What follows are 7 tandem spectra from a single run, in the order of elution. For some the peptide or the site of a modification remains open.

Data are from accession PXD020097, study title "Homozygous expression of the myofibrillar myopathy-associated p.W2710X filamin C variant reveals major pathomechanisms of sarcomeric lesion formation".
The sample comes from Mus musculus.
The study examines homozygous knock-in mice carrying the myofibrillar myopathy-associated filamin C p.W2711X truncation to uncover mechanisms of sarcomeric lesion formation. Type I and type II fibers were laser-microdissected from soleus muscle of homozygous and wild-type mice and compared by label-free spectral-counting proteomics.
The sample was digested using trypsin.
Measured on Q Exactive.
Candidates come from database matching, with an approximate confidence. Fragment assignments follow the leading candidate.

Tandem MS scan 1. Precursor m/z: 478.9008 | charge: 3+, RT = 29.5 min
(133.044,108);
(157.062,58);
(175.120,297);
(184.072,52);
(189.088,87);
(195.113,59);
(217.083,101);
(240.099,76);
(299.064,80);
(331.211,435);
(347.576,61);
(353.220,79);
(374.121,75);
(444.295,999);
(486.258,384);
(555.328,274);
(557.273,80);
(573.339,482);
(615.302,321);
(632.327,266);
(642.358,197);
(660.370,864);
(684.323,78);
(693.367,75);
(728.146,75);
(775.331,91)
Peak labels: y1+ = 175.12, y2+ = 331.21, y3+ = 444.30, y4+ = 573.34, y5+ = 660.37, b4+ = 486.26, b5+ = 615.30, b6+ = 775.33, y4-H2O+ = 555.33, y5-H2O+ = 642.36, b3-H2O+ = 353.22, SE-CO internal = 189.09, SE internal = 217.08, EDE internal = 374.12, Imm-C(cam) = 133.04
Rank 1: KLEDEC(cam)SELK(fo)R
How sure: 90%
Modified residues: carbamidomethylation on C6 and formylation on K10
Molecular formula: C58H99N17O23S
Precursor error: -1.0 ppm
Source protein: Myosin-7 (Myh7, Q91Z83)

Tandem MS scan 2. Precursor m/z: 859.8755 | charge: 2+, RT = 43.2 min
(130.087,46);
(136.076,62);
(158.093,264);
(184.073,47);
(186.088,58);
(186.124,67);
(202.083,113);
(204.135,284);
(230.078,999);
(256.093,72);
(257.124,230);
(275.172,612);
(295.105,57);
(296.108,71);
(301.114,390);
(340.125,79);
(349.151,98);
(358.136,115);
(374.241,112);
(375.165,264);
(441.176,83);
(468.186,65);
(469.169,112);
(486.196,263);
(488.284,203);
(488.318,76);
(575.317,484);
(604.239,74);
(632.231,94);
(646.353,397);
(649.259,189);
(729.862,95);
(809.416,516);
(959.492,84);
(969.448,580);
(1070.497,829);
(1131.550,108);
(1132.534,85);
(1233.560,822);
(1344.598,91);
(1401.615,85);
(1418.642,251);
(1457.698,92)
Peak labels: y2+ = 204.14, y3+ = 275.17, y4+ = 374.24, y5+ = 488.28, y6+ = 575.32, y7+ = 646.35, y8+ = 809.42, y9+ = 969.45, y10+ = 1070.50, y11+ = 1233.56, y13+ = 1418.64, b2+ = 230.08, b3+ = 301.11, b4+ = 358.14, b5+ = 486.20, b6+ = 649.26, y1-NH3+ = 130.09, y2-H2O+ = 186.12, y12-NH3+ = 1344.60, y13-NH3+ = 1401.62, b4-H2O+ = 340.13, b5-H2O+ = 468.19, b5-NH3+ = 469.17, b6-NH3+ = 632.23, a2+ = 202.08, GQ-CO internal = 158.09, GQ internal = 186.09, AGQ internal = 257.12, GQY internal = 349.15, Imm-Y = 136.08
Rank 1: (cam)-GDAGQYTC(cam)YASNVAGK
How sure: 55%
Competing matches: GD(cam)AGQYTC(cam)YASNVAGK [15%]

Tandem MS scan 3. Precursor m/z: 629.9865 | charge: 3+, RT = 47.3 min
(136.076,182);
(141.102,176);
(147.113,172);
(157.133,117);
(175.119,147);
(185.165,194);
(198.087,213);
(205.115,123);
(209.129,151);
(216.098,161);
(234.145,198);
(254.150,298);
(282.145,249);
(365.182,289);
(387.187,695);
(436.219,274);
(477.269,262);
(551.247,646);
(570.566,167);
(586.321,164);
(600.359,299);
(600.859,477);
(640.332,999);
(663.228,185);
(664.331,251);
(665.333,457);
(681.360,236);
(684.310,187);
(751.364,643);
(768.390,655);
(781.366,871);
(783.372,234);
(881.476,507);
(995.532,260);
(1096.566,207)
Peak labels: y1+ = 147.11, y2+ = 234.15, y5+ = 477.27, y6+ = 640.33, y7+ = 768.39, y8+ = 881.48, y10+ = 1096.57, b3+ = 436.22, b4+ = 551.25, b5+ = 664.33, y7-NH3+ = 751.36, QS-H2O internal = 198.09, QS internal = 216.10, Imm-Y = 136.08
Rank 1: (cam)-KSYDLQSQLQYTAASK
How sure: 70%

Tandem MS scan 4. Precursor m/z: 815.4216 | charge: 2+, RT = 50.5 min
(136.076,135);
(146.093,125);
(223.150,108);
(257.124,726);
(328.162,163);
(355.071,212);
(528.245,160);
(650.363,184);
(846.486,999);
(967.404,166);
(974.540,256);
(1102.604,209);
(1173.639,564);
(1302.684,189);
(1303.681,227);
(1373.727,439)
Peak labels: y5+ = 650.36, y7+ = 846.49, y8+ = 974.54, y9+ = 1102.60, y10+ = 1173.64, y11+ = 1302.68, y12+ = 1373.73, b2+ = 257.12, b3+ = 328.16, b5+ = 528.25, y11+ M+1 = 1303.68
Rank 1: (cam)-AQAEAQQPVFNTLR
How sure: 70%

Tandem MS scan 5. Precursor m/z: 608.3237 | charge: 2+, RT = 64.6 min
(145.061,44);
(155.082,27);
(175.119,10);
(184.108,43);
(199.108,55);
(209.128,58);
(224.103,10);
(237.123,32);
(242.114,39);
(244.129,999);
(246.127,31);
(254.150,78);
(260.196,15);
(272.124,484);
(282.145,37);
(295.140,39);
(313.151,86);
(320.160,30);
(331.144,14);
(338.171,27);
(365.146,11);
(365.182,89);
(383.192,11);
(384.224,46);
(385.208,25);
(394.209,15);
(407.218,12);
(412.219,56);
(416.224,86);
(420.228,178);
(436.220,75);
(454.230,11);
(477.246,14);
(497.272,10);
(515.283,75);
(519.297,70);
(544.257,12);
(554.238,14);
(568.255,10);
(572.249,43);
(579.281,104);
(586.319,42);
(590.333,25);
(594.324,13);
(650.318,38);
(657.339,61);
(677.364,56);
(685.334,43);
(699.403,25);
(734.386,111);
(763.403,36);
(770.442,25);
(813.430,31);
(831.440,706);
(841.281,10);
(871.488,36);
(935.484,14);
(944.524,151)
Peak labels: y2+ = 260.20, y3+ = 420.23, y4+ = 519.30, y5+ = 590.33, y6+ = 677.36, y7+ = 734.39, y8+ = 831.44, y8++ = 416.22, y9+ = 944.52, b2+ = 272.12, b3+ = 385.21, y8-H2O+ = 813.43, y8-H2O++ = 407.22, a1+ = 145.06, a2+ = 244.13, PG internal = 155.08, PGS-H2O internal = 224.10, PGS internal = 242.11, PGSA internal = 313.15, AVC(cam) internal = 331.14, PGSAV internal = 412.22, PGSAVC(cam) internal = 572.25
Rank 1: (cam)-DVLPGSAVC(cam)LK
How sure: 65%
Competing matches: D(cam)VLPGSAVC(cam)LK [5%]

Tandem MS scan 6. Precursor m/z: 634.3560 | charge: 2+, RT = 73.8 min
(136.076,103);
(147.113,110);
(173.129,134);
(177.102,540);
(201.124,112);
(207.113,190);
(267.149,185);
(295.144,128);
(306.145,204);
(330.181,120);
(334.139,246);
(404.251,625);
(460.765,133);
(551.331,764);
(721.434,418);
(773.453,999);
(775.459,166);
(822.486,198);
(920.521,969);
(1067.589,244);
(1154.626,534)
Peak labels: y1+ = 147.11, y4+ = 404.25, y7+ = 773.45, y8+ = 920.52, y8++ = 460.77, y9+ = 1067.59, y10+ = 1154.63, b2+ = 201.12, b3-H2O+ = 330.18, a2+ = 173.13, FF-CO internal = 267.15, FF internal = 295.14
Rank 1: ISFFNK(fo)VSGLK
How sure: 90%
Modified residues: formylation on K6
Molecular formula: C60H94N14O16
Precursor error: +0.2 ppm
Source protein: Titin (Ttn, A2ASS6)

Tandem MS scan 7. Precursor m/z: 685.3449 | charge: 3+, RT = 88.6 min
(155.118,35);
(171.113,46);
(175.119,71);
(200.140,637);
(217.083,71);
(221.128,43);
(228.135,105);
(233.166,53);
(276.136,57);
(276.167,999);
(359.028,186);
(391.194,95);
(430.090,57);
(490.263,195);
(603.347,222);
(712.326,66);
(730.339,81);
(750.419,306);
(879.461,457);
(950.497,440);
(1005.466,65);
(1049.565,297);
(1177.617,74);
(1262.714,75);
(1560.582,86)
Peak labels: y1+ = 175.12, y2+ = 276.17, y3+ = 391.19, y4+ = 490.26, y5+ = 603.35, y6+ = 750.42, y7+ = 879.46, y8+ = 950.50, y9+ = 1049.57, y10+ = 1177.62, b2+ = 228.14, b7+ = 730.34, b9+ = 1005.47, b7-H2O+ = 712.33, a2+ = 200.14, VA internal = 171.11, SE internal = 217.08, FQ internal = 276.14
Rank 1: (cam)-GLSEGQTFQVAEFIVDTR
How sure: 55%
Competing matches: GLSE(cam)GQTFQVAEFIVDTR [5%]